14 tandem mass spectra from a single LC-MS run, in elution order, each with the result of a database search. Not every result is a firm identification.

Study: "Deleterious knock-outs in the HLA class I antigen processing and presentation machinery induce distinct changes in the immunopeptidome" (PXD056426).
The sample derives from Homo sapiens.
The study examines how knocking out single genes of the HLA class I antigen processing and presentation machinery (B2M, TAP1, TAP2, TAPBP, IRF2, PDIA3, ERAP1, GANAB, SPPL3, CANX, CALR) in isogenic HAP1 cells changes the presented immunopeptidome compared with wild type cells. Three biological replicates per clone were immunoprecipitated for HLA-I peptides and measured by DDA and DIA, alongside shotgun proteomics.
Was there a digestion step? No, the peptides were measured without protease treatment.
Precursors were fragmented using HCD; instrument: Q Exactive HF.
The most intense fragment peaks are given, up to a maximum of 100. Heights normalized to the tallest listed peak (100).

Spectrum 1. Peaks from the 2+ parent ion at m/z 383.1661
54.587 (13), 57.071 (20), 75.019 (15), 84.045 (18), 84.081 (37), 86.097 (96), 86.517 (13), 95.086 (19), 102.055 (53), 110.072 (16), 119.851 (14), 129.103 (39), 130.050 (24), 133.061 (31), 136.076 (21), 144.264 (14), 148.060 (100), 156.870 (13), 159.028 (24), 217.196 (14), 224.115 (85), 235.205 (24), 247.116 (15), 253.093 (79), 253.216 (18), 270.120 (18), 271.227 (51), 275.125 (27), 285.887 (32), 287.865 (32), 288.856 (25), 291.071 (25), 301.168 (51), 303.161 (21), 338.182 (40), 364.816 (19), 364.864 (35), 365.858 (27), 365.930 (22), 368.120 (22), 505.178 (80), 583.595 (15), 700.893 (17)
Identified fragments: -
Leading candidate: unassigned

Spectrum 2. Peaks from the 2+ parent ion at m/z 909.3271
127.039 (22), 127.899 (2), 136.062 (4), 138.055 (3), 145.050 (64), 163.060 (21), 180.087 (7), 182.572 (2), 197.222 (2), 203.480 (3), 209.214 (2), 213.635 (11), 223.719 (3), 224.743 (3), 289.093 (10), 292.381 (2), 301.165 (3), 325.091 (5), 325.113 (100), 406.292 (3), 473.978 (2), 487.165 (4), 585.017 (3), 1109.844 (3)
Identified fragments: -
Leading candidate: unassigned

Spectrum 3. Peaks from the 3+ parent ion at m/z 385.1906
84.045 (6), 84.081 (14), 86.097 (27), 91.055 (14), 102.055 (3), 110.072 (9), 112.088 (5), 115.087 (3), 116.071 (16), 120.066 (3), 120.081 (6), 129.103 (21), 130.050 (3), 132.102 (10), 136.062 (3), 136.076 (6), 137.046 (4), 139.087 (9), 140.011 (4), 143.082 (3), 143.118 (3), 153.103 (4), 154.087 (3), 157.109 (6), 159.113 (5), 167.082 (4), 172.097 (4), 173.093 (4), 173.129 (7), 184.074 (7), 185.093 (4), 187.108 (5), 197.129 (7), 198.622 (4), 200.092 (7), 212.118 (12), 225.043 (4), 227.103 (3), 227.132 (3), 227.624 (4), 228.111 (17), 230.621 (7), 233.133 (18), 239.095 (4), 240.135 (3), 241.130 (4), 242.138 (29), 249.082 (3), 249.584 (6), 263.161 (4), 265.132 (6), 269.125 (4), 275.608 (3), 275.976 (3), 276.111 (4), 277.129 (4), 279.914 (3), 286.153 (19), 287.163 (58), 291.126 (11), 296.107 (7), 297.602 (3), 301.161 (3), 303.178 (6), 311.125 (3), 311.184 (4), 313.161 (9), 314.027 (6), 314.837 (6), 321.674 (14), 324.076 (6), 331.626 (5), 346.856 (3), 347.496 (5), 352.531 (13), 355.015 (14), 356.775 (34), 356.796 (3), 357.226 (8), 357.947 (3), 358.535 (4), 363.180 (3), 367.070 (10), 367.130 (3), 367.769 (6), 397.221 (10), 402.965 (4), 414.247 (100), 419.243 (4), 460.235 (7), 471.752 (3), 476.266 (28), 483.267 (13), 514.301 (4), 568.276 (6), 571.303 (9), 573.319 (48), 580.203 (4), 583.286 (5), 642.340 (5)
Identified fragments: -
Leading candidate: none found

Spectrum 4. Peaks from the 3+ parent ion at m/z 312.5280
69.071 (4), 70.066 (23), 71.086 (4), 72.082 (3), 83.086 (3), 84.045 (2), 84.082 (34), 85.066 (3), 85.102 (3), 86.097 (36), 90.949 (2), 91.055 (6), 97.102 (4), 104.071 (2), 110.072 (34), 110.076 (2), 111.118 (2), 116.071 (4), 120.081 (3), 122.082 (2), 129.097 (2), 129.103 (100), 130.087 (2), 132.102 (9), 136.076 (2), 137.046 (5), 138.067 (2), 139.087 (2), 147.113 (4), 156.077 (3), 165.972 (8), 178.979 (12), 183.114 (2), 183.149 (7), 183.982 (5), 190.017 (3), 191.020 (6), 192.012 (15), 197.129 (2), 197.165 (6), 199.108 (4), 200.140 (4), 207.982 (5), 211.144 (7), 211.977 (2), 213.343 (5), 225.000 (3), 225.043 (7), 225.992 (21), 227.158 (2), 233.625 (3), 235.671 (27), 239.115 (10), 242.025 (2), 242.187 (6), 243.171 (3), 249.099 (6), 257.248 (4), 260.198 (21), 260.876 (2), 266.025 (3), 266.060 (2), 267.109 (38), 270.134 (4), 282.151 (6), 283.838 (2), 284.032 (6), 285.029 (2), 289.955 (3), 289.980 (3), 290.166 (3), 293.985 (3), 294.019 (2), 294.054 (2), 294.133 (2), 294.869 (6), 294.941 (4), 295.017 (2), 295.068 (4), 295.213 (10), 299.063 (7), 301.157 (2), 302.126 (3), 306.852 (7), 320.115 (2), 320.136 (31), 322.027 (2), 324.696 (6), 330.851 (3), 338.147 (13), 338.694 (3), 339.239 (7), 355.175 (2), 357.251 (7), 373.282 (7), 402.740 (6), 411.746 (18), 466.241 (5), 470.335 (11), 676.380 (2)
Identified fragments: Imm-P 70.066, Imm-E-H2O 84.045, Imm-K-NH3 84.082, Imm-L/I 86.097, Imm-H 110.072, y1 132.102, y4-NH3++ 227.158, b4++ 233.625, y4++ 235.671, a2 239.115, y2-H2O 242.187, y2-NH3 243.171, b2-H2O 249.099, y2 260.198, b2 267.109, b5++ 282.151, prec-NH3+++ 306.852, b3-H2O 320.136, b3 338.147, b6++ 338.694, internal-KPL 339.239, y3 373.282, b7++ 402.740, b4 466.241, y4 470.335, b6 676.380
Leading candidate: HEAKPLKL
Estimated confidence: 0.95
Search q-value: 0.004

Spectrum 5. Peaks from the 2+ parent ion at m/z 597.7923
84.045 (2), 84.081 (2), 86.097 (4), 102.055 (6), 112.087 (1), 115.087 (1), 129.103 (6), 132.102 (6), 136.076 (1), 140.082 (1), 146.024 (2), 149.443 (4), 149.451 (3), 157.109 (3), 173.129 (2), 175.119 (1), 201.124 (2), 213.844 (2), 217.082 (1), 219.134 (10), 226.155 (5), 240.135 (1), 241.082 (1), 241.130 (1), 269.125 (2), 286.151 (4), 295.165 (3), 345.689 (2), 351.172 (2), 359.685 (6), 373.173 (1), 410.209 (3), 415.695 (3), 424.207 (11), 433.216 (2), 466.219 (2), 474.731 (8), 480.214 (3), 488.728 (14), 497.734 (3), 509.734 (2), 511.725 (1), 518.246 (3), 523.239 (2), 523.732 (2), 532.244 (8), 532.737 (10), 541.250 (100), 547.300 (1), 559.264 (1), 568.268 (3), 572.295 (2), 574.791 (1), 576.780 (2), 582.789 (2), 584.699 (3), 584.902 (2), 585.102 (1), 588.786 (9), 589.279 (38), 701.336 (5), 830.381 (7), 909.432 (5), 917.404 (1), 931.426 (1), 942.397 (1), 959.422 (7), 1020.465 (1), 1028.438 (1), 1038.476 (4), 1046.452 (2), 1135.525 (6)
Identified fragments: -
Leading candidate: unidentified

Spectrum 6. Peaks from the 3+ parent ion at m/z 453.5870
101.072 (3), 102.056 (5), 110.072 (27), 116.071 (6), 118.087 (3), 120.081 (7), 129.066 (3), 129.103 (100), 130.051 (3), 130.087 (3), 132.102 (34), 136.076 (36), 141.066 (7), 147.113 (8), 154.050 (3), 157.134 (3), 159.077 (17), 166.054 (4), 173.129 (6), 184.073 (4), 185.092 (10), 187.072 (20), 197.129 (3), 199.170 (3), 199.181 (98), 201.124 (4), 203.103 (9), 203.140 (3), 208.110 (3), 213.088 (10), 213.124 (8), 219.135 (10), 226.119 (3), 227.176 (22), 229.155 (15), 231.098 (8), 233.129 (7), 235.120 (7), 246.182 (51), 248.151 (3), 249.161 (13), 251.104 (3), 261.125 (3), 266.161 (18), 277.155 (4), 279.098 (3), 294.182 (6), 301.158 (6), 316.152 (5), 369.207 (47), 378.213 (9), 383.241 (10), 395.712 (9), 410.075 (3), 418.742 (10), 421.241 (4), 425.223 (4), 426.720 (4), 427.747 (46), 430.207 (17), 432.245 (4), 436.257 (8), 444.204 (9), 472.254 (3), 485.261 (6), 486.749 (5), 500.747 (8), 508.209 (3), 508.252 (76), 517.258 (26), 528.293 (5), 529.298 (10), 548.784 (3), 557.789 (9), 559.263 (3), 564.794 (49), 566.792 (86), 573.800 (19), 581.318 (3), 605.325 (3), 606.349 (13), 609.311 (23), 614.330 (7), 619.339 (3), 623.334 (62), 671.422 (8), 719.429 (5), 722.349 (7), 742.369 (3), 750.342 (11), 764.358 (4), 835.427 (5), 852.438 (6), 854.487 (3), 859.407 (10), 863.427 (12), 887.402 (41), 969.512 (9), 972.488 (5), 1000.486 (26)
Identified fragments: -
Leading candidate: no reliable match

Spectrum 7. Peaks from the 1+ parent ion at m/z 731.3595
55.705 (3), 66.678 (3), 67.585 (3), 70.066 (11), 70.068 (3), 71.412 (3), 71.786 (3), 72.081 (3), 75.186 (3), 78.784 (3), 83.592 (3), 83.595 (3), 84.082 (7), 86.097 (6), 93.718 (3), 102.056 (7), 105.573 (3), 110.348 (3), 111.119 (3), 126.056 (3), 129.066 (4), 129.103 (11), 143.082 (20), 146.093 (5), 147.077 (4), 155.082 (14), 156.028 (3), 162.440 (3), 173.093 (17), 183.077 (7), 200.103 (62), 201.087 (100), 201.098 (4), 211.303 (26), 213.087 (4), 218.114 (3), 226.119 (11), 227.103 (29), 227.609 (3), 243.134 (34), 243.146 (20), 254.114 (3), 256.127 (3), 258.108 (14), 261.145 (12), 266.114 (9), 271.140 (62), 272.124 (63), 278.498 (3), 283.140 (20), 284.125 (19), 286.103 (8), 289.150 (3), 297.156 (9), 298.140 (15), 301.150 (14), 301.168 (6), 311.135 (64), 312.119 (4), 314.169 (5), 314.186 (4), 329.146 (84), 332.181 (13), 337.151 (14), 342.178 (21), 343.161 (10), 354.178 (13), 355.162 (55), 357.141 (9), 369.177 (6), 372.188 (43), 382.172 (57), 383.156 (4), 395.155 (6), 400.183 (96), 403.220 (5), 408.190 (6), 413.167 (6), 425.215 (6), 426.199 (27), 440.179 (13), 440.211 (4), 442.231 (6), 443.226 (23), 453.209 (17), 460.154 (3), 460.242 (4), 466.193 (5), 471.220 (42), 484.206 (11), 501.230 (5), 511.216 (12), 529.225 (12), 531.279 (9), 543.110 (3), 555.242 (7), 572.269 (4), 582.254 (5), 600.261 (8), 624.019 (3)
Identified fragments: Imm-L/I 86.097, Imm-E 102.056, internal-AG 129.066, internal-AA 143.082, a2 173.093, internal-AGA 200.103, b2 201.087, y2-H2O 243.134, internal-EAG 258.108, y2 261.145, internal-AGAA 271.140, b3 272.124, a4 301.150, b4-H2O 311.135, y3-H2O 314.169, b4 329.146, y3 332.181, a5 372.188, b5-H2O 382.172, b5 400.183, y4 403.220, y5-H2O 442.231, a6 443.226, b6-H2O 453.209, y5 460.242, b6 471.220, y6 531.279, a7 572.269, b7-H2O 582.254, b7 600.261
Leading candidate: AEAGAAEL
Estimated confidence: 0.95
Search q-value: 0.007

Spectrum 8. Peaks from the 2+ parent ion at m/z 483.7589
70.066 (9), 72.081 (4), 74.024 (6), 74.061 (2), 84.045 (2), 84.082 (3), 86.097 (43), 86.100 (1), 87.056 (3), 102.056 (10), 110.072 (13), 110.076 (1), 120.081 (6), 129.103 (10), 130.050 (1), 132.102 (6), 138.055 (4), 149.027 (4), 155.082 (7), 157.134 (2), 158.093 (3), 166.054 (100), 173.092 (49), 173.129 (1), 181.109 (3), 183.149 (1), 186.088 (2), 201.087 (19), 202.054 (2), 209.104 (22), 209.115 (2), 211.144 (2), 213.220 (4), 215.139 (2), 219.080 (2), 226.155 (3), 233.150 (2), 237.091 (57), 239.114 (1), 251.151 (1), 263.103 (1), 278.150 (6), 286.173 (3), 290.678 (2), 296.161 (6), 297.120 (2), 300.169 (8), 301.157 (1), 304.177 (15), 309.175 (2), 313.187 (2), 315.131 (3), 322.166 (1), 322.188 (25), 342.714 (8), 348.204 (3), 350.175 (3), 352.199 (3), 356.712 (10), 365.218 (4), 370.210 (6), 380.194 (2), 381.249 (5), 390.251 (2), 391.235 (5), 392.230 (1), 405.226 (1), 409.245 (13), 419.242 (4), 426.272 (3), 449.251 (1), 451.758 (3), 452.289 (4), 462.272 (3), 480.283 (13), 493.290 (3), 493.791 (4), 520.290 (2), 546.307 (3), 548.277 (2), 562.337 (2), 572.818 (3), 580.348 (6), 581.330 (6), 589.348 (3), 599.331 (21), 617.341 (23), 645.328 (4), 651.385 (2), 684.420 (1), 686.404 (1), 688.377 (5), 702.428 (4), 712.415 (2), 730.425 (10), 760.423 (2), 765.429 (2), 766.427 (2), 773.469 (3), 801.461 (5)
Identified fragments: Imm-P 70.066, Imm-T 74.061, Imm-L/I 86.097, y1-CH4SO 102.056, Imm-H 110.072, y1 166.054, y2-CH4SO 173.092, a2 181.109, internal-IP-CO 183.149, b2 209.104, internal-IP 211.144, internal-TL 215.139, y2-H2O 219.080, y2 237.091, internal-PPT-H2O 278.150, internal-PPT 296.161, b6-H2O++ 300.169, b3-H2O 304.177, b6++ 309.175, b3 322.188, y3 350.175, b7-H2O++ 356.712, b8-H2O++ 392.230, internal-IPPT 409.245, b4 419.242, prec-CH4SO++ 451.758, internal-PPTLA 480.283, y5 548.277, y6-CH4SO 581.330, a6 589.348, b6-H2O 599.331, b6 617.341, y6 645.328, a7 702.428, b7-H2O 712.415, b7 730.425, a8 773.469, b8 801.461
Leading candidate: HAIPPTLAM(ox)
Estimated confidence: 0.95
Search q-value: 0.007

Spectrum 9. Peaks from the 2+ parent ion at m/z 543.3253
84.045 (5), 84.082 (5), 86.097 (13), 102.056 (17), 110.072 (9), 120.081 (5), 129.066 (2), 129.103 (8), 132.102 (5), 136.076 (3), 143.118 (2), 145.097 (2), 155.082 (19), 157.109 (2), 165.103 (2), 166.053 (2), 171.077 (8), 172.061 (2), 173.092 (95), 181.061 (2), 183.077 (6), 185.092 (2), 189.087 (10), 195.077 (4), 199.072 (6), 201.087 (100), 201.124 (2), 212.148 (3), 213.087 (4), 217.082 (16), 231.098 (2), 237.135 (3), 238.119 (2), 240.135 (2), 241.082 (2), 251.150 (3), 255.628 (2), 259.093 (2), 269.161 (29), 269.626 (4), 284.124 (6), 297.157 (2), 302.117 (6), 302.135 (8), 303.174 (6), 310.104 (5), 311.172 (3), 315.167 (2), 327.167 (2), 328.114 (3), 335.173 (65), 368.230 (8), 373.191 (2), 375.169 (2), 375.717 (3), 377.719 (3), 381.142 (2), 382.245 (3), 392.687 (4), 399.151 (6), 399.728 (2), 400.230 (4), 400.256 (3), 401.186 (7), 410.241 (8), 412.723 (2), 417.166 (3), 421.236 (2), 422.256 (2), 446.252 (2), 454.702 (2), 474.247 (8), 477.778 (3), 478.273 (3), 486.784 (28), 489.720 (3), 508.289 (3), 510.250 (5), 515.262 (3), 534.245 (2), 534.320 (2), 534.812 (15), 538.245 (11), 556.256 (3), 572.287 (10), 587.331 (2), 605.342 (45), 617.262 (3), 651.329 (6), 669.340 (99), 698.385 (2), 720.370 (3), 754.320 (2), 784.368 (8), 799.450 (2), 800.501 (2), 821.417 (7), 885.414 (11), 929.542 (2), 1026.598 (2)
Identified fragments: -
Leading candidate: no reliable match
Several fragments fit a peptide of similar m/z: AETDPGM(ox)VHL (2+), giving y1 132.102, b2 201.087, y2 269.161, b3 302.135, y3 368.230, y4 515.262, y5 572.287, y6 669.340, y7 784.368, y8 885.414

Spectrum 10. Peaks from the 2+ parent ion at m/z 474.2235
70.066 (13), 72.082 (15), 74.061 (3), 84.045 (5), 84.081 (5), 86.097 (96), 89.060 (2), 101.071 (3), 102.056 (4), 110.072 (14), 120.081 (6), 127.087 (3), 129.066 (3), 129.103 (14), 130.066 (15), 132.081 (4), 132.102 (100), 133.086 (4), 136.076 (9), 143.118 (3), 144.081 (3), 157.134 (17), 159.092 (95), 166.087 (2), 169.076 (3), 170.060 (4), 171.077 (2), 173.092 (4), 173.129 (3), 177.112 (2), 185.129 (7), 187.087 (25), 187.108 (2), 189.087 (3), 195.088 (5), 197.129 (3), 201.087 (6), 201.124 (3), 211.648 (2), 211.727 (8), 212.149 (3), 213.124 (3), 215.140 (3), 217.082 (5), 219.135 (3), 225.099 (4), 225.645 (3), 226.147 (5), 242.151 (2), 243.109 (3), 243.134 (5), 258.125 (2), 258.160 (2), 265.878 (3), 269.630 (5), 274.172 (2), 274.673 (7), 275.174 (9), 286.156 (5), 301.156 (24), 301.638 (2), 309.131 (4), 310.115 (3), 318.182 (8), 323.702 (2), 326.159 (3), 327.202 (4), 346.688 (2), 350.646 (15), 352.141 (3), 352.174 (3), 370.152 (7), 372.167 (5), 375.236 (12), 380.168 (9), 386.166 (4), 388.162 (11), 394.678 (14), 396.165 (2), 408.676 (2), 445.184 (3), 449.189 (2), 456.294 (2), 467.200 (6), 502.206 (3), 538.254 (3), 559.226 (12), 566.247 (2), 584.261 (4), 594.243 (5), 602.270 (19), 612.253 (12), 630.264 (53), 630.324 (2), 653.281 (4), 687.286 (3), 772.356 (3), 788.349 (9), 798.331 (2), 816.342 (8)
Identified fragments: -
Leading candidate: unidentified

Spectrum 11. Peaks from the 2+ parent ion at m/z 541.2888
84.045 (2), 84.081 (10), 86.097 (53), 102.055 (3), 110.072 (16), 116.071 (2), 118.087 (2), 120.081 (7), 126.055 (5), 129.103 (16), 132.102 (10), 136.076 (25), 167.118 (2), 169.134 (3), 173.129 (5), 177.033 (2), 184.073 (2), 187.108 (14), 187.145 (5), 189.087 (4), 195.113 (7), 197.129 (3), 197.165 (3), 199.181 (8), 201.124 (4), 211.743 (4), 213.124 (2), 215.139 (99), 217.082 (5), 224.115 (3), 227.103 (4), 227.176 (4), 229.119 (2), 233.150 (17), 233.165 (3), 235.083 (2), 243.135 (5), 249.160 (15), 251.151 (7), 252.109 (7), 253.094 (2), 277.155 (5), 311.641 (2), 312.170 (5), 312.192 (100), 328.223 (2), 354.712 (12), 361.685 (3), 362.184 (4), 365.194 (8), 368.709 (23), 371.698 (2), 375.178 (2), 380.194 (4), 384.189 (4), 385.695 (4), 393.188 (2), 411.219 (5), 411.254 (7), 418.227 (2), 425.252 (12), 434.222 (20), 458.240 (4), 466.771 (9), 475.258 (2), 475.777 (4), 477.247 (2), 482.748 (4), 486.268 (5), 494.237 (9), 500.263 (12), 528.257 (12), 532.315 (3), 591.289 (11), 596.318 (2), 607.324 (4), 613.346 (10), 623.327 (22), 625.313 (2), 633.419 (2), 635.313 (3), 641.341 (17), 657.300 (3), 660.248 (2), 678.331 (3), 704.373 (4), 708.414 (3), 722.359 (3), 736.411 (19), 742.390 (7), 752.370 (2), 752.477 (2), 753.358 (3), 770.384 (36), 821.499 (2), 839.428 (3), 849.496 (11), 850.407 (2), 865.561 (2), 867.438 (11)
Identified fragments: Imm-E-H2O 84.045, Imm-L/I 86.097, Imm-E 102.055, Imm-H 110.072, y1 118.087, Imm-Y 136.076, internal-PP-CO 167.118, internal-PP 195.113, y2-H2O 197.129, y2 215.139, internal-NH-CO 224.115, internal-EP 227.103, internal-LE 243.135, a2 249.160, internal-HL 251.151, internal-NH 252.109, b2 277.155, b5-H2O++ 312.170, y3 312.192, internal-HLE-H2O 362.184, internal-LNH 365.194, internal-HLE 380.194, b6++ 385.695, b7++ 434.222, internal-HLEP 477.247, b8++ 482.748, internal-NHLE 494.237, a4 500.263, b4 528.257, a5 613.346, b5-H2O 623.327, b5 641.341, a6 742.390, b6-H2O 752.370, b6-NH3 753.358, b6 770.384, b7-NH3 850.407, b7 867.438
Leading candidate: YLNHLEPPV
Estimated confidence: 0.90
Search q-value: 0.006

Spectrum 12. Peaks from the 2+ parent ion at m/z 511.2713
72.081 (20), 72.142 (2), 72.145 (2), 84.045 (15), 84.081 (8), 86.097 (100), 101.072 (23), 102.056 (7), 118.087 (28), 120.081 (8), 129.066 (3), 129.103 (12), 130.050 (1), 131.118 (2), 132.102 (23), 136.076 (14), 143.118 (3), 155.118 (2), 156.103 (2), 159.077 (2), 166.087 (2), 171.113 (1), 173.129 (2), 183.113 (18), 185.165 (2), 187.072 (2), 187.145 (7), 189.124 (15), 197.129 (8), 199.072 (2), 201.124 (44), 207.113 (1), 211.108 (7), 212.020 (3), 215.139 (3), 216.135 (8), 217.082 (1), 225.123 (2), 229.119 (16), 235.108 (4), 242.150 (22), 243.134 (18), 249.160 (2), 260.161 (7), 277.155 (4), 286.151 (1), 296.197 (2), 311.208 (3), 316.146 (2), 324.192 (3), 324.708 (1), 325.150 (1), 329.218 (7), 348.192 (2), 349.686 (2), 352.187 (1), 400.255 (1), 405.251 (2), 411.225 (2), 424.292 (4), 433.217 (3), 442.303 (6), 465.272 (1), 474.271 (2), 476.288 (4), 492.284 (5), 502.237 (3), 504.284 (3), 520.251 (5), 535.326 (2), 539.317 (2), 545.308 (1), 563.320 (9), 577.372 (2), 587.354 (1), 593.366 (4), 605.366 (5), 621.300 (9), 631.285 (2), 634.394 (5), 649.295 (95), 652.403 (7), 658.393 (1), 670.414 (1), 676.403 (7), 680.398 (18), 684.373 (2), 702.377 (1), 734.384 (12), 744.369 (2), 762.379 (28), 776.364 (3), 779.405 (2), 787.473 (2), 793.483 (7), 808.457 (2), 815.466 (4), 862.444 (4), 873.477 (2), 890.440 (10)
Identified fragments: Imm-E-H2O 84.045, Imm-L/I 86.097, Imm-Q 101.072, Imm-E 102.056, Imm-F 120.081, y1 132.102, y2-H2O 242.150, y2-NH3 243.134, y2 260.161, b2 286.151, b5-H2O++ 316.146, b5++ 325.150, b3 433.217, b4-H2O 502.237, b4 520.251, a5 621.300, b5-H2O 631.285, b5 649.295, a6 734.384, b6-H2O 744.369, b6 762.379, a7 862.444, b7 890.440
Leading candidate: REFSEIQL
Estimated confidence: 0.95
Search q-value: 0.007

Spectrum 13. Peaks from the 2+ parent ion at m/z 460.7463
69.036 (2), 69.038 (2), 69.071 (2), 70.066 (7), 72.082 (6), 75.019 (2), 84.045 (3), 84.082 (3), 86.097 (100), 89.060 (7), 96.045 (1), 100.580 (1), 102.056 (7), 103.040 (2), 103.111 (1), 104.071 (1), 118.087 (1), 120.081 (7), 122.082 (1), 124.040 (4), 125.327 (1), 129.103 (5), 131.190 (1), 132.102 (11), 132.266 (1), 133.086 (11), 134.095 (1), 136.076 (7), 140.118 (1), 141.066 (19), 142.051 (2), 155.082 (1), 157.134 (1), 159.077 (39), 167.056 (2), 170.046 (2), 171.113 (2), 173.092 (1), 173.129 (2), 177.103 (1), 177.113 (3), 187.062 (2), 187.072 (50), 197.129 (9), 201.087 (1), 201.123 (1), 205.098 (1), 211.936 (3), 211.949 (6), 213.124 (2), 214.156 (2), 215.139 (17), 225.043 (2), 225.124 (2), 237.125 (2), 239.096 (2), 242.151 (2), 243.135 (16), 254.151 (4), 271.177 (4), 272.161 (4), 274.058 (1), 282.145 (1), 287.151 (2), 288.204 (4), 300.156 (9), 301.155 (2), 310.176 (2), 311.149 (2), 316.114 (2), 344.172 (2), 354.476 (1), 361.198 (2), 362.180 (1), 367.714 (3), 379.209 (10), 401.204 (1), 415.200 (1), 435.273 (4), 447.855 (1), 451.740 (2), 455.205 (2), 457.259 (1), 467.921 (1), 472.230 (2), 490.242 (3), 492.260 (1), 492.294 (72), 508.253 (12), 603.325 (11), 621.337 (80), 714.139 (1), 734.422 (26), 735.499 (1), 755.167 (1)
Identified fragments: Imm-E-H2O 84.045, Imm-L/I 86.097, Imm-E 102.056, Imm-F 120.081, y1 132.102, a2 159.077, internal-GF-CO 177.103, b2 187.072, internal-GF 205.098, internal-EI-CO 215.139, internal-EI-H2O 225.124, internal-EI 243.135, y2-NH3 271.177, a3 272.161, b3-H2O 282.145, y2 288.204, b3 300.156, internal-GFR 361.198, y6++ 367.714, y3 435.273, prec-H2O++ 451.740, internal-EGFR 490.242, y4 492.294, y5-H2O 603.325, y5 621.337, y6 734.422
Leading candidate: GEIEGFRL
Estimated confidence: 0.95
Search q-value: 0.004

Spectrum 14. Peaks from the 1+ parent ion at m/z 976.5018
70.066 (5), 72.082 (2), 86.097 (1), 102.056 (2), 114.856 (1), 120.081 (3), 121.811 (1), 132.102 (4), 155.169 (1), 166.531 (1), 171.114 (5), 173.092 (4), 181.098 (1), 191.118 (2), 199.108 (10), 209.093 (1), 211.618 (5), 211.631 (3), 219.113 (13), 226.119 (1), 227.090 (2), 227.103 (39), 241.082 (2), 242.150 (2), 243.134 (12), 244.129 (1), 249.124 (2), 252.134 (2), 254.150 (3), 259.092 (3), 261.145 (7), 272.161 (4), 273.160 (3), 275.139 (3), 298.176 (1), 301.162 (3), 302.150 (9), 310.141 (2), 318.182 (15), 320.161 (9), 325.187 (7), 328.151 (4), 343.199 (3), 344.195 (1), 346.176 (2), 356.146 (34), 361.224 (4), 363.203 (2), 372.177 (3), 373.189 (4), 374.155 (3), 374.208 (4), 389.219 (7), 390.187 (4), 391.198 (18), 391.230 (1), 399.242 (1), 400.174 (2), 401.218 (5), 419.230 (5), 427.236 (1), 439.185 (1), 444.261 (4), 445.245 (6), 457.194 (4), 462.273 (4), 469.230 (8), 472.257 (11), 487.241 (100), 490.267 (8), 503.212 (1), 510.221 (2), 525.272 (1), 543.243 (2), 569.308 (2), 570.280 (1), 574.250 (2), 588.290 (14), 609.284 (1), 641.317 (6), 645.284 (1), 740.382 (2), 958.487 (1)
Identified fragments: Imm-P 70.066, Imm-V 72.082, Imm-L/I 86.097, Imm-E 102.056, Imm-F 120.081, y1 132.102, internal-AV 171.114, internal-AT 173.092, internal-TP-H2O 181.098, a2 191.118, internal-TP 199.108, internal-PE-H2O 209.093, b2 219.113, internal-PE 227.103, internal-EE-H2O 241.082, internal-AVA 242.150, y2-H2O 243.134, internal-VAT-H2O 254.150, internal-EE 259.092, y2 261.145, internal-VAT 272.161, internal-TPE-H2O 310.141, b3 318.182, internal-TPE 328.151, internal-AVAT 343.199, internal-PEE 356.146, a4 361.224, y3-H2O 372.177, b4 389.219, y3 390.187, internal-TPEE 457.194, a5 462.273, y4-H2O 469.230, b5-H2O 472.257, y4 487.241, b5 490.267, b6-H2O 569.308, y5-H2O 570.280, y5 588.290, y6-H2O 641.317, y7-H2O 740.382, prec-H2O 958.487
Leading candidate: FAVATPEEL
Estimated confidence: 0.99
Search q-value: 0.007